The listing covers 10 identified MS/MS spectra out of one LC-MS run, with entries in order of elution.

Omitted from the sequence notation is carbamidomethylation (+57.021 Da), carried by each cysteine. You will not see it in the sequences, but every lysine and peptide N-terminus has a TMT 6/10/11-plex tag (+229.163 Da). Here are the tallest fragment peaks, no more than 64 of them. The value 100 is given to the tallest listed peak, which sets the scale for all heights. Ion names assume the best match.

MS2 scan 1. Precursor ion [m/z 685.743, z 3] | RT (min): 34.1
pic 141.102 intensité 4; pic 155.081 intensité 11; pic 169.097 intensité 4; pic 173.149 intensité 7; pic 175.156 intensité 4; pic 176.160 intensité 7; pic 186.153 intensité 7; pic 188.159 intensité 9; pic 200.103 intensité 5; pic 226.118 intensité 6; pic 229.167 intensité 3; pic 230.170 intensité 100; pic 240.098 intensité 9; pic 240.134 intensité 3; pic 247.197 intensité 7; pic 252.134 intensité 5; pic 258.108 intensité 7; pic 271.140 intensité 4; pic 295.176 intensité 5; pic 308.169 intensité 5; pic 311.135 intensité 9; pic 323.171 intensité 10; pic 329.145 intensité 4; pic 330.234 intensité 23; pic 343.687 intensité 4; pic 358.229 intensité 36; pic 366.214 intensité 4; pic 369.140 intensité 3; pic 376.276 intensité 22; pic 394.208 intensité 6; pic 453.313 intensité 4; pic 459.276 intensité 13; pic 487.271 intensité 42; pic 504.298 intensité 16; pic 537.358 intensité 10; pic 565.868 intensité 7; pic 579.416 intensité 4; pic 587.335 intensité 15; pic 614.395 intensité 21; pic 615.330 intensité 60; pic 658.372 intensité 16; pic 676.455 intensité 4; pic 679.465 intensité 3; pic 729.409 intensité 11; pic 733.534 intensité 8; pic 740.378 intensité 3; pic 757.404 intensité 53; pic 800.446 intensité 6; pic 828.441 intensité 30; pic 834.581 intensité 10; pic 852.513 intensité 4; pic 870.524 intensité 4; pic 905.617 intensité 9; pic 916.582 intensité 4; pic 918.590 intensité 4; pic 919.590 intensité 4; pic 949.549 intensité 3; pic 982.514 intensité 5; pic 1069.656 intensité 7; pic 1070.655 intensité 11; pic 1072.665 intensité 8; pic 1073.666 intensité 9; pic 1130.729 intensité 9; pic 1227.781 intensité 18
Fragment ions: 141.102 internal-AP-CO | 155.081 internal-PG | 169.097 internal-AP | 200.103 internal-QA | 226.118 internal-APG | 230.170 cleaved tag | 240.098 internal-EQ-H2O | 240.134 internal-AAP | 252.134 internal-PGP | 258.108 internal-EQ | 271.140 internal-QAA | 311.135 internal-EQA-H2O | 323.171 internal-APGP | 329.145 internal-EQA | 330.234 a(1) | 358.229 b(1) | 376.276 y(1) | 394.208 internal-PGPAA | 453.313 y(4)²⁺ | 459.276 a(2) | 487.271 b(2) | 537.358 y(6)²⁺ | 565.868 y(7)²⁺ | 587.335 a(3) | 614.395 y(8)²⁺ | 615.330 b(3) | 729.409 a(5) | 733.534 y(2) | 740.378 b(5)-NH3 | 757.404 b(5) | 800.446 a(6) | 828.441 b(6) | 834.581 y(3) | 905.617 y(4) | 982.514 b(8) | 1130.729 y(7) | 1227.781 y(8)
What it could be: {"QEQAAAPGPAATKK": "99%"}
Modified residues: only the fixed ones | Formula: C82[13C]12H158N21[15N]3O26 | Monoisotopic mass: 2054.2093 Da | Bond coverage: 11 of 13 | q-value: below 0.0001 | Source protein: Cell cycle exit and neuronal differentiation protein 1 (Cend1, Q9JKC6) | Order not fixed by the main ion series: P9-A10

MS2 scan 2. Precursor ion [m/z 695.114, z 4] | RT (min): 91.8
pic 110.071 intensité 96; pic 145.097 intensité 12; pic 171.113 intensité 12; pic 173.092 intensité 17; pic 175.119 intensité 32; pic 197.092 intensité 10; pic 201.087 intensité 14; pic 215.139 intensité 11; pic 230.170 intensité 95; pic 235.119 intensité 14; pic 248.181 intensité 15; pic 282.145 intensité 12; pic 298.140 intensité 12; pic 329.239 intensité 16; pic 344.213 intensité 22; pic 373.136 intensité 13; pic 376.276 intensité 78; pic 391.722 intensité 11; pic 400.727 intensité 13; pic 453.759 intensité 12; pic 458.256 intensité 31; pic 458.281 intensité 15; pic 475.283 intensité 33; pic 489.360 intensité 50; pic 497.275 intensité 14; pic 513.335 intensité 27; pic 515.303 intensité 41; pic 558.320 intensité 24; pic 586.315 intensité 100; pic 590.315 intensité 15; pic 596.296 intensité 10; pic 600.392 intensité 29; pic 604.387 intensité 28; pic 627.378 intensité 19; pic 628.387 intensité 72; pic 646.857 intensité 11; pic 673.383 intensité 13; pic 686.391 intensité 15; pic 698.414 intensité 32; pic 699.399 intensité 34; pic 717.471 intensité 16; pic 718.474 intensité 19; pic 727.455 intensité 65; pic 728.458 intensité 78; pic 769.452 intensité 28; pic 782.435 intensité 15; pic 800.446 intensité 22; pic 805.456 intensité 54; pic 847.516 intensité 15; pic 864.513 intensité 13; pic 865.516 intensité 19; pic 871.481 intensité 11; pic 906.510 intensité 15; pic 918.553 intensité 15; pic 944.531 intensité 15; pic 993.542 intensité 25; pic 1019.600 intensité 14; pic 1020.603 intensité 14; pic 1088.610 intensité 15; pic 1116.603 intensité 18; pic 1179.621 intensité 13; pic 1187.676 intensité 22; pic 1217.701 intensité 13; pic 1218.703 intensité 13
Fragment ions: 110.071 immonium H | 230.170 cleaved tag | 344.213 b(1) | 373.136 internal-AEDG | 376.276 y(1) | 453.759 y(6)²⁺ | 458.256 b(2) | 497.275 y(7)²⁺ | 513.335 y(2) | 558.320 a(3) | 586.315 b(3) | 590.315 y(8)²⁺ | 627.378 y(3) | 646.857 y(9)²⁺ | 698.414 y(4) | 699.399 b(4) | 769.452 y(5) | 782.435 b(5)-H2O | 800.446 b(5) | 871.481 b(6) | 906.510 y(6) | 993.542 y(7) | 1179.621 y(8)
What it could be: {"NNQITAEDGAEILWSHAANHK": "99%"}
Modified residues: only the fixed ones | Formula: C115[13C]8H191N33[15N]2O38 | Monoisotopic mass: 2776.4298 Da | Bond coverage: 15 of 20 | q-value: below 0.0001 | Source protein: Protein FAM151B (Fam151b, D3YUE4) | Order not fixed by the main ion series: E7-I12
Likely co-fragmented peptide: VEGIVHPTTAEIDLK/3 at m/z 694.07, with 458.281 b(2) | 489.360 y(2) | 515.303 b(3) | 604.387 y(3) | 628.387 b(4) | 717.471 y(4) | 727.455 b(5) | 864.513 b(6)

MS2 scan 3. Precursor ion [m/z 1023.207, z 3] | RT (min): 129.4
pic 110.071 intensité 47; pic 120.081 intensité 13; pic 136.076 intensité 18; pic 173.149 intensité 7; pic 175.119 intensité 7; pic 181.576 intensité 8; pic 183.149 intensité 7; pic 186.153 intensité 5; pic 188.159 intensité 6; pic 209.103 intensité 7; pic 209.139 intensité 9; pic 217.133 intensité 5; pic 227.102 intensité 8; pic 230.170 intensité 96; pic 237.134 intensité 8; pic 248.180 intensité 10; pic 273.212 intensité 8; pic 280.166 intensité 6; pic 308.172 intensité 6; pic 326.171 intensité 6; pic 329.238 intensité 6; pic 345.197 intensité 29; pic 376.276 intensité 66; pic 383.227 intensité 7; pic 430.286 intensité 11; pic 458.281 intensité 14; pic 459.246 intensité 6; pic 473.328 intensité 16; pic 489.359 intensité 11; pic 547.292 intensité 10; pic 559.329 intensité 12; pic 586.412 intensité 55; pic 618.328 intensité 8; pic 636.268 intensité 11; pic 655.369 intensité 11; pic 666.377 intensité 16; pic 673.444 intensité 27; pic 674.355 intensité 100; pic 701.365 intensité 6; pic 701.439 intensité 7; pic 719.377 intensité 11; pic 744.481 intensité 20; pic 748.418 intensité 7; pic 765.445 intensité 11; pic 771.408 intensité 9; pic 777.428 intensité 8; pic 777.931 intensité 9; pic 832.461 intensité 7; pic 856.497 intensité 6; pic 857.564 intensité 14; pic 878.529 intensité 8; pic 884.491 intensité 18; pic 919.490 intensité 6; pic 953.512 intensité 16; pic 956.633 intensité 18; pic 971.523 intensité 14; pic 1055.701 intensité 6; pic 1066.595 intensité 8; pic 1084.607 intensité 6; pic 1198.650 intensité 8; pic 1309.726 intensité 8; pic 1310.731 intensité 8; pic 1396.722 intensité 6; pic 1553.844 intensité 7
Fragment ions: 120.081 immonium F | 136.076 immonium Y | 230.170 cleaved tag | 376.276 y(1) | 547.292 b(3) | 618.328 b(4) | 655.369 y(9)²⁺ | 701.365 b(5)-H2O | 701.439 y(4) | 719.377 b(5) | 777.428 y(11)²⁺ | 777.931 y(11)²⁺ isotope | 832.461 b(6) | 919.490 b(7) | 1309.726 y(9) | 1310.731 y(9) isotope | 1553.844 y(11)
What it could be: {"STEATLSFGYLDPFPPEERPEVK": "90%"}
Modified residues: only the fixed ones | Formula: C135[13C]8H217N29[15N]2O43 | Monoisotopic mass: 3066.5956 Da | Bond coverage: 9 of 22 | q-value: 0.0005 | Source protein: Contactin-1 (Cntn1, P12960) | Order not fixed by the main ion series: S1-E3, F8-D12, P13-F14, P15-R19, P20-V22
Likely co-fragmented peptide: DITDPLSLNTCTDEAHVVLASPLK/3 at m/z 1023.22, with 458.281 b(2) | 489.359 y(2) | 559.329 b(3) | 586.412 y(3) | 673.444 y(4) | 674.355 b(4) | 744.481 y(5) | 771.408 b(5) | 857.564 y(6) | 884.491 b(6) | 956.633 y(7) | 971.523 b(7) | 1055.701 y(8) | 1084.607 b(8) | 1198.650 b(9)

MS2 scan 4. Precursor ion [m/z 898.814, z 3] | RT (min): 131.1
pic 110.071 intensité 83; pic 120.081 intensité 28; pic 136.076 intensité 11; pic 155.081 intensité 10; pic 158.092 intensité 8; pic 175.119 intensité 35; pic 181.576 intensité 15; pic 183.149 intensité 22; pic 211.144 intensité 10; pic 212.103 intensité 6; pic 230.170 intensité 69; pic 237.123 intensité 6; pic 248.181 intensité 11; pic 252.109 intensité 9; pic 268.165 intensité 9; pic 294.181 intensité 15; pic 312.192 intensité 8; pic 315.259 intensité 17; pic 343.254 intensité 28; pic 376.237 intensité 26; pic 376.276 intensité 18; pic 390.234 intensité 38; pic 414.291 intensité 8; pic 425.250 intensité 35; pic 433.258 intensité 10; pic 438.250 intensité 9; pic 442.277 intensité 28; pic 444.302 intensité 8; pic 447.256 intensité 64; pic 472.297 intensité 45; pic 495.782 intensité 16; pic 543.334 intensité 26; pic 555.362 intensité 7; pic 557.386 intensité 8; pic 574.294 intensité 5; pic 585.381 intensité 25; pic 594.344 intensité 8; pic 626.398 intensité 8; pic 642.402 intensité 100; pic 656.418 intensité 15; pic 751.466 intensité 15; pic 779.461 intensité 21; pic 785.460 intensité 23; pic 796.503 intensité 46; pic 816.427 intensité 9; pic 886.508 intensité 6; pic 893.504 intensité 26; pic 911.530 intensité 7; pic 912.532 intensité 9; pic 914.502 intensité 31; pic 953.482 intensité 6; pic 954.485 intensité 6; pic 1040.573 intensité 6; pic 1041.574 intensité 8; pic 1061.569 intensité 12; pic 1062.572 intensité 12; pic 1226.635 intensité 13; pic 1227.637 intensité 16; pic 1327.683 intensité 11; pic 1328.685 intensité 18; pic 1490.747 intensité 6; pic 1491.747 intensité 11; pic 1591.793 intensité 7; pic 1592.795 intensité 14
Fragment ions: 110.071 immonium H | 136.076 immonium Y | 155.081 internal-PG | 158.092 y(1)-NH3 | 175.119 y(1) | 183.149 internal-PL-CO | 211.144 internal-PL | 212.103 internal-NP | 230.170 cleaved tag | 252.109 internal-HN | 268.165 internal-LPG | 294.181 internal-PLT-H2O | 312.192 internal-PLT | 315.259 a(1) | 343.254 b(1) | 390.234 b(5)²⁺ | 425.250 y(4)-NH3 | 438.250 b(6)-H2O²⁺ | 442.277 y(4) | 444.302 a(2) | 447.256 b(6)²⁺ | 472.297 b(2) | 495.782 b(7)²⁺ | 555.362 y(5) | 557.386 a(3) | 585.381 b(3) | 626.398 y(6) | 642.402 b(4) | 751.466 a(5) | 779.461 b(5) | 796.503 y(8) | 893.504 b(6) | 911.530 y(9) | 1040.573 y(10) | 1041.574 y(10) isotope | 1226.635 y(12) | 1227.637 y(12) isotope | 1327.683 y(13) | 1490.747 y(14) | 1591.793 y(15) | 1592.795 y(15) isotope
What it could be: {"LELGHNPLTYTGEEDGLALPGLR": "99%"}
Modified residues: only the fixed ones | Formula: C117[13C]4H193N30[15N]O38 | Monoisotopic mass: 2693.4227 Da | Bond coverage: 18 of 22 | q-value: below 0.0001 | Source protein: Chondroadherin-like protein (Chadl, E9Q7T7) | Order not fixed by the main ion series: G12-E13, G16-L17, P20-L22

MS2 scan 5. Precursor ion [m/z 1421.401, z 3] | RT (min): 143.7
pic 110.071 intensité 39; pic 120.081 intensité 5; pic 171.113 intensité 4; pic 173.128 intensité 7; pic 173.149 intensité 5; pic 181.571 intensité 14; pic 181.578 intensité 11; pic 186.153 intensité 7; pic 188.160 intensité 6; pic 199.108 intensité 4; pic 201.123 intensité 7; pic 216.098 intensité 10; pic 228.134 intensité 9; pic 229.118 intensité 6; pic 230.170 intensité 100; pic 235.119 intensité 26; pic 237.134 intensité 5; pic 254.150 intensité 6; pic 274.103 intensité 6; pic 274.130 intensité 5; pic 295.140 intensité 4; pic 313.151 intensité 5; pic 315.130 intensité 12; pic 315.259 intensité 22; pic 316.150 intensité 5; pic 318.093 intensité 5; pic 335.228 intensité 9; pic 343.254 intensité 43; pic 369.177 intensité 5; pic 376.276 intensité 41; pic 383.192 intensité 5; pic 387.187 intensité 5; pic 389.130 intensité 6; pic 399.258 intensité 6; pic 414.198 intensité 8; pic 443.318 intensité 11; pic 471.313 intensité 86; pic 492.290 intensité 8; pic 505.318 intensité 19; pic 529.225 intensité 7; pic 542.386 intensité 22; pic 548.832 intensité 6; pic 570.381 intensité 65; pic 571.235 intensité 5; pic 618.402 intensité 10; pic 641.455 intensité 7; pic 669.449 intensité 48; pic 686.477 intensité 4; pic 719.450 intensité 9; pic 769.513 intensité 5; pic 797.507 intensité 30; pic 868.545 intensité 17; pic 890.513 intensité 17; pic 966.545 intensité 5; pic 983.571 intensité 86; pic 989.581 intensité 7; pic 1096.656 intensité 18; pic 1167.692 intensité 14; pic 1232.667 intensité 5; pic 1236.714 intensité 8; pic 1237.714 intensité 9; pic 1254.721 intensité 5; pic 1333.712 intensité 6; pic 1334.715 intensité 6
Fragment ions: 110.071 immonium H | 120.081 immonium F | 171.113 internal-AV | 173.128 internal-SI-CO | 199.108 internal-PT | 201.123 internal-SI | 216.098 internal-TN | 228.134 internal-QV | 229.118 internal-DI | 230.170 cleaved tag | 235.119 internal-HP | 237.134 internal-VH | 274.103 internal-SDA | 295.140 internal-PTN-H2O | 313.151 internal-PTN | 315.130 internal-QAD | 315.259 a(1) | 316.150 internal-SID | 318.093 internal-DSD | 343.254 b(1) | 376.276 y(1) | 387.187 internal-DIAS | 389.130 internal-DSDA | 414.198 internal-VQAD | 443.318 a(2) | 471.313 b(2) | 505.318 y(2) | 529.225 internal-PTNTD | 542.386 a(3) | 570.381 b(3) | 618.402 y(3) | 641.455 a(4) | 669.449 b(4) | 719.450 y(4) | 769.513 a(5) | 797.507 b(5) | 868.545 b(6) | 890.513 y(6) | 966.545 b(7)-NH3 | 983.571 b(7) | 989.581 y(7) | 1096.656 b(8) | 1167.692 b(9) | 1232.667 y(10) | 1236.714 b(10)-H2O | 1237.714 b(10)-H2O isotope | 1254.721 b(10) | 1333.712 y(11) | 1334.715 y(11) isotope
What it could be: {"LQVVQADIASIDSDAVVHPTNTDFYTGGEVGNTLEK": "99%"}
Modified residues: only the fixed ones | Formula: C181[13C]8H299N45[15N]2O64 | Monoisotopic mass: 4261.1796 Da | Bond coverage: 18 of 35 | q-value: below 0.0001 | Source protein: Core histone macro-H2A.1 (Macroh2a1, Q9QZQ8) | Order not fixed by the main ion series: I11-Y25, G27-E29, G31-N32

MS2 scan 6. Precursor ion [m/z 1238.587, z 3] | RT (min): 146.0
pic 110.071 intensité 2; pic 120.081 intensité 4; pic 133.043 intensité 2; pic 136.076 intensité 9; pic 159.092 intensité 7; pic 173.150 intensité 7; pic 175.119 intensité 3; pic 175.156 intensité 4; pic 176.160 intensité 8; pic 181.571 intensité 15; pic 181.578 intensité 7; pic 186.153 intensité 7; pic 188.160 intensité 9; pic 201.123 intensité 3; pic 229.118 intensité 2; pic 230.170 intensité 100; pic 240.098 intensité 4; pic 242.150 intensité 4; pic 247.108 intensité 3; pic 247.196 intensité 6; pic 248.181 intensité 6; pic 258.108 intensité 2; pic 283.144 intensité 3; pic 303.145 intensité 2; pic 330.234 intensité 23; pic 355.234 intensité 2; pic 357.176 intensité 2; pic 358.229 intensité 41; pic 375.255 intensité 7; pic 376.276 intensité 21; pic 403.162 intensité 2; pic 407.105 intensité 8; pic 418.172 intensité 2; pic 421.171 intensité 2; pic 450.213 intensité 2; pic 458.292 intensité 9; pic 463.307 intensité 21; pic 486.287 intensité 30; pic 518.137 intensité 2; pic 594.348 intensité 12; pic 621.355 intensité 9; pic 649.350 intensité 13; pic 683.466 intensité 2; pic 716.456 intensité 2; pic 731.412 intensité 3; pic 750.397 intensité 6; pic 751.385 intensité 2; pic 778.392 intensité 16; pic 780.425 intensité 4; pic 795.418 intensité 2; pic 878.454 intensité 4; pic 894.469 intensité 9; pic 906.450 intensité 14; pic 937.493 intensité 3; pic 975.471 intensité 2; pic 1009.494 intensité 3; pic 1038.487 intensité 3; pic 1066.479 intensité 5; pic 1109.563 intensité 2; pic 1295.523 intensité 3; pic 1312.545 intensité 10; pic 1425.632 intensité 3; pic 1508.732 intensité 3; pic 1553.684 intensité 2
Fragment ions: 120.081 immonium F | 133.043 immonium C(cam) | 136.076 immonium Y | 159.092 immonium W | 201.123 internal-DL-CO | 229.118 internal-DL | 230.170 cleaved tag | 240.098 internal-EQ-H2O | 242.150 internal-LQ | 258.108 internal-EQ | 330.234 a(1) | 355.234 internal-LQL | 357.176 internal-DLQ | 358.229 b(1) | 376.276 y(1) | 403.162 internal-QYE-H2O | 407.105 internal-CMD | 421.171 internal-QYE | 458.292 a(2) | 463.307 y(2) | 486.287 b(2) | 594.348 y(3) | 621.355 a(3) | 649.350 b(3) | 750.397 a(4) | 778.392 b(4) | 780.425 y(4) | 878.454 a(5) | 894.469 y(5) | 906.450 b(5) | 1009.494 y(6) | 1038.487 a(6) | 1066.479 b(6) | 1295.523 b(8)-NH3 | 1312.545 b(8) | 1425.632 b(9) | 1553.684 b(10)
What it could be: {"QQYEQCMDLQLFYRDTEQVDNWMSK": "99%"}
Modified residues: only the fixed ones | Formula: C156[13C]8H247N39[15N]2O51S3 | Monoisotopic mass: 3712.7366 Da | Bond coverage: 15 of 24 | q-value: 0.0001 | Source protein: Spectrin alpha chain, non-erythrocytic 1 (Sptan1, P16546) | Order not fixed by the main ion series: M7-D8, L11-V19

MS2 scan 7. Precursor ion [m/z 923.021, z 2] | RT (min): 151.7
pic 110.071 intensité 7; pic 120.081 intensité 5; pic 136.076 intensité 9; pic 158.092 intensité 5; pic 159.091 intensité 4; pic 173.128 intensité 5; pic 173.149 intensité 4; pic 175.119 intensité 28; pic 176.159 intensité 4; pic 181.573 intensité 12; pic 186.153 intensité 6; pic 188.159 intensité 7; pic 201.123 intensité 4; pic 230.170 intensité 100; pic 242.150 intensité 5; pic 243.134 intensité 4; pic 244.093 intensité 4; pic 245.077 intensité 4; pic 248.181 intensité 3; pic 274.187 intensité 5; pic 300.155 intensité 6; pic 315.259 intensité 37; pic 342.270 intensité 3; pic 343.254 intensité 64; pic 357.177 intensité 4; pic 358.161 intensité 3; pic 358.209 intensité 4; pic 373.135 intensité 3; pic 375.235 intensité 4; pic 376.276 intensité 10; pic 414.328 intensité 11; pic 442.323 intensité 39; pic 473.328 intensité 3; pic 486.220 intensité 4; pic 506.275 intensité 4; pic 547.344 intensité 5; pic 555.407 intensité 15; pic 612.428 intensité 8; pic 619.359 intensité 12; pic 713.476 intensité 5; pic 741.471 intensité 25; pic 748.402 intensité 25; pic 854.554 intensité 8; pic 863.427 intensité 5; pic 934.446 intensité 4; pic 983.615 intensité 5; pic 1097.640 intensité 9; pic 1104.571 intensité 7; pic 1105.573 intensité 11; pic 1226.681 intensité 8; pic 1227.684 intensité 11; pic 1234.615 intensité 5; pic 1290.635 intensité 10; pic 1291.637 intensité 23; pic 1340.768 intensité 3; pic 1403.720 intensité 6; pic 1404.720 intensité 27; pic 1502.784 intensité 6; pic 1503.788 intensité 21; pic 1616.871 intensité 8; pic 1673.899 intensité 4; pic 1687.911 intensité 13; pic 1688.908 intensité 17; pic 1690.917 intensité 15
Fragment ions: 158.092 y(1)-NH3 | 173.128 internal-TV-CO | 175.119 y(1) | 201.123 internal-TV | 230.170 cleaved tag | 242.150 internal-LQ | 243.134 internal-EL | 244.093 internal-QD | 245.077 internal-DE | 274.187 y(2) | 300.155 internal-LGE | 315.259 a(1) | 343.254 b(1) | 357.177 internal-LQD | 358.161 internal-DEL | 358.209 y(3)-NH3 | 373.135 internal-QDE | 375.235 y(3) | 414.328 a(2) | 442.323 b(2) | 486.220 internal-ELQD | 506.275 y(4) | 555.407 b(3) | 612.428 b(4) | 619.359 y(5) | 713.476 a(5) | 741.471 b(5) | 748.402 y(6) | 854.554 b(6) | 863.427 y(7) | 1097.640 b(8) | 1104.571 y(9) | 1226.681 b(9) | 1227.684 b(9) isotope | 1290.635 y(11) | 1403.720 y(12) | 1502.784 y(13)
What it could be: {"LVLGELQDELMTVR": "99%"}
Modified residues: only the fixed ones | Formula: C78[13C]4H142N19[15N]O25S | Monoisotopic mass: 1844.0280 Da | Bond coverage: 13 of 13 | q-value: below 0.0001 | Source protein: Ecotropic viral integration site 5 like (Evi5l, H3BKQ3) | Order not fixed by the main ion series: none

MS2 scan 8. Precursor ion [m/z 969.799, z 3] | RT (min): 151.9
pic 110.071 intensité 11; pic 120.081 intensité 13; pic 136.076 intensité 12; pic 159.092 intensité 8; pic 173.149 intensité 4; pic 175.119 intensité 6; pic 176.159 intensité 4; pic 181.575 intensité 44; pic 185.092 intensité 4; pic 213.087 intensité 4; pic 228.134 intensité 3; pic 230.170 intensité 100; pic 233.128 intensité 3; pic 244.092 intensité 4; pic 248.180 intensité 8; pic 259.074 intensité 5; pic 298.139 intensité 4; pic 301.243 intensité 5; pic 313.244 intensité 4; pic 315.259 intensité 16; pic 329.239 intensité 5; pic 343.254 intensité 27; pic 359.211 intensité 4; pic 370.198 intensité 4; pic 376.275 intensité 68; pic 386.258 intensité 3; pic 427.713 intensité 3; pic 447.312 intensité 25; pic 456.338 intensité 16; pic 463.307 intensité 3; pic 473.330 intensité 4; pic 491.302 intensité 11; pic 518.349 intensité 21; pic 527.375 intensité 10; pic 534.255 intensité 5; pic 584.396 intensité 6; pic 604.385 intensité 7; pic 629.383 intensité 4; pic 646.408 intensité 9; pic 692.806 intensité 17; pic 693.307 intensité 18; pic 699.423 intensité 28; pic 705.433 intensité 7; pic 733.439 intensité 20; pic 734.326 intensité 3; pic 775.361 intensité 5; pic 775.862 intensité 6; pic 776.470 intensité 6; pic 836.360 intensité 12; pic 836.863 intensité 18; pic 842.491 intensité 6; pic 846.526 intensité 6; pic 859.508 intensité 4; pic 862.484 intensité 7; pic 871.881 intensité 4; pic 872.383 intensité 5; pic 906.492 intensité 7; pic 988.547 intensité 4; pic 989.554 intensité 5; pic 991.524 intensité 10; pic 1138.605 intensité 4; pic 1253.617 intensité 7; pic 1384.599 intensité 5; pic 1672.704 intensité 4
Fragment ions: 136.076 immonium Y | 230.170 cleaved tag | 359.211 b(1) | 376.275 y(1) | 491.302 y(2) | 534.255 b(6)²⁺ | 604.385 y(3) | 692.806 b(9)²⁺ | 693.307 b(9)²⁺ isotope | 705.433 y(4) | 734.326 b(10)-H2O²⁺ | 776.470 y(5) | 836.360 b(12)²⁺ | 836.863 b(12)²⁺ isotope | 859.508 y(6)-CH4SO | 871.881 b(13)²⁺ | 872.383 b(13)²⁺ isotope | 988.547 y(7)-CH4SO | 989.554 y(7)-CH4SO isotope | 1384.599 b(9)
What it could be: {"ERYMEEMADTADAIEM[Oxidation]ATLDK": "99%"}
Modified residues: oxidation on M16 | Formula: C116[13C]8H201N27[15N]2O44S3 | Monoisotopic mass: 2906.3753 Da | Bond coverage: 10 of 20 | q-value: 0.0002 | Source protein: Dynactin subunit 1 (Dctn1, O08788) | Order not fixed by the main ion series: R2-E6, M7-D9, T10-D12, I14-M16

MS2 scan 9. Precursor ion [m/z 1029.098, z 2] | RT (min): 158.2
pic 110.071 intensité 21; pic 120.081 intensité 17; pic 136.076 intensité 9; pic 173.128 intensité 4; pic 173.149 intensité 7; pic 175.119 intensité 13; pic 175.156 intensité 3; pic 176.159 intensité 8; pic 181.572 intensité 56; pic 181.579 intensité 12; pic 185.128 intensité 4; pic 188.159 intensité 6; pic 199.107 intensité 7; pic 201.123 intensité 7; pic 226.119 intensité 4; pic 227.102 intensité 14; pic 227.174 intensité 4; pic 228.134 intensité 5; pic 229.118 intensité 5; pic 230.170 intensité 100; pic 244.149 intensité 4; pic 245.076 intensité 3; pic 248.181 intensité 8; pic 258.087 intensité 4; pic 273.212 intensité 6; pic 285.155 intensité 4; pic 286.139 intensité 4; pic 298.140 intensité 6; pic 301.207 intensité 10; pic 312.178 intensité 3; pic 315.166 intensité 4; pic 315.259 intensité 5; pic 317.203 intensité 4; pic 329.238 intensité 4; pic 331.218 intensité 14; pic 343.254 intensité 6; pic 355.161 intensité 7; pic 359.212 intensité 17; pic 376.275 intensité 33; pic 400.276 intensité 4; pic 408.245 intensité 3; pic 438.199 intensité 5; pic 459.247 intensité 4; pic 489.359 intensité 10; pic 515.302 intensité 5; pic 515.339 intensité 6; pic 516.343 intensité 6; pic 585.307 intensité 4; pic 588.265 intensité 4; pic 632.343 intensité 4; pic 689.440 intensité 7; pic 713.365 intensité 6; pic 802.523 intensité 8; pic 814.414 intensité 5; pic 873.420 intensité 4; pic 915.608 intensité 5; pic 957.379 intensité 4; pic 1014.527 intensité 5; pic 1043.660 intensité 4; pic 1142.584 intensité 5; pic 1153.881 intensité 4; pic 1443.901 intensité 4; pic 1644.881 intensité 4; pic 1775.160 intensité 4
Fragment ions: 230.170 cleaved tag | 331.218 a(1) | 355.161 internal-PEQ | 359.212 b(1) | 376.275 y(1) | 489.359 y(2) | 585.307 b(3) | 689.440 y(4) | 713.365 b(4) | 802.523 y(5) | 814.414 b(5) | 915.608 y(6) | 1014.527 b(7) | 1043.660 y(7) | 1142.584 b(8)
What it could be: {"EPEQTVTQILAELK": "99%"}
Modified residues: only the fixed ones | Formula: C86[13C]8H159N19[15N]2O29 | Monoisotopic mass: 2056.1822 Da | Bond coverage: 10 of 13 | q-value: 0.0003 | Source protein: Coiled-coil domain-containing protein 186 (Ccdc186, Q8C9S4) | Order not fixed by the main ion series: P2-E3, V6-T7, A11-E12

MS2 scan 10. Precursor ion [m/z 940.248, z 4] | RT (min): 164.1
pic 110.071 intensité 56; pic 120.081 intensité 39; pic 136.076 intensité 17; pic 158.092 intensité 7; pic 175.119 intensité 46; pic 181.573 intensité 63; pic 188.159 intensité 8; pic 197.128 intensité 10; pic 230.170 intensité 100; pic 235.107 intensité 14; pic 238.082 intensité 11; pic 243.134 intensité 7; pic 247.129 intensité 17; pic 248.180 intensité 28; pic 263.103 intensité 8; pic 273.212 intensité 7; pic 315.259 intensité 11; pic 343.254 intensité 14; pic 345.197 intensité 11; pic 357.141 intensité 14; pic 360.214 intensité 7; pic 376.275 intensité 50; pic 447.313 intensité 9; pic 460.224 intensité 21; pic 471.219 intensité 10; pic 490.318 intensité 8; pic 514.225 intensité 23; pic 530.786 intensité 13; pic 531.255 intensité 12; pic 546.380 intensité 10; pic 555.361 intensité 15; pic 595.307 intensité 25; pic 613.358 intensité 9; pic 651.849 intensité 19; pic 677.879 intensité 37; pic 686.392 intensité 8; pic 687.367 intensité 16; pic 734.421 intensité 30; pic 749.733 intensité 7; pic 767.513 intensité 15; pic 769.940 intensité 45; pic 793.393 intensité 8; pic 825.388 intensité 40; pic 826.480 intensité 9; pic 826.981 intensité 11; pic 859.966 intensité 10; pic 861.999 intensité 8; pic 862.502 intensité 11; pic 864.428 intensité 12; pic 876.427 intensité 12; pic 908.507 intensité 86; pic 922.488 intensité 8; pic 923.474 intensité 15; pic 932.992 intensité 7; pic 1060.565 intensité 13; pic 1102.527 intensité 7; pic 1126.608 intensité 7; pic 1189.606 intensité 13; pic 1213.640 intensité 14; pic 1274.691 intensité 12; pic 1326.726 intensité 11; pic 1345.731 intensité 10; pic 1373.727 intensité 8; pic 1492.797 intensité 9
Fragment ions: 110.071 immonium H | 158.092 y(1)-NH3 | 175.119 y(1) | 230.170 cleaved tag | 315.259 a(1) | 343.254 b(1) | 555.361 y(5) | 613.358 b(9)²⁺ | 677.879 b(10)²⁺ | 734.421 b(11)²⁺ | 767.513 y(7) | 769.940 b(12)²⁺ | 826.480 b(13)²⁺ | 826.981 b(13)²⁺ isotope | 861.999 b(14)²⁺ | 862.502 b(14)²⁺ isotope | 1126.608 y(10) | 1213.640 y(11) | 1326.726 y(12)
What it could be: {"LLRDAEGLQELALAPCHEWLSDEDLVPVLAR": "90%"}
Modified residues: only the fixed ones | Formula: C164[13C]4H270N43[15N]O51S | Monoisotopic mass: 3756.9712 Da | Bond coverage: 13 of 30 | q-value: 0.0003 | Source protein: F-box/LRR-repeat protein 15 (Fbxl15, Q91W61) | Order not fixed by the main ion series: L2-Q9, P15-W19, D22-D24, L25-V26, P27-A30

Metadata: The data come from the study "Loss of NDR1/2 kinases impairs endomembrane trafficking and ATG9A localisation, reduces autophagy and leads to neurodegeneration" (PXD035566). The sample derives from Mus musculus. Sample details: strain: C57BL/6J background; material: hippocampus; time: postnatal day 20; extract: total proteome (phospho-enrichment flow-through), high-pH reversed-phase fraction; tmt mix: 5 control and 5 Ndr1/2 double knockout hippocampi; fraction: high-pH fraction 4. Cleavage enzyme: trypsin. How were the spectra acquired? On Orbitrap Eclipse, using HCD.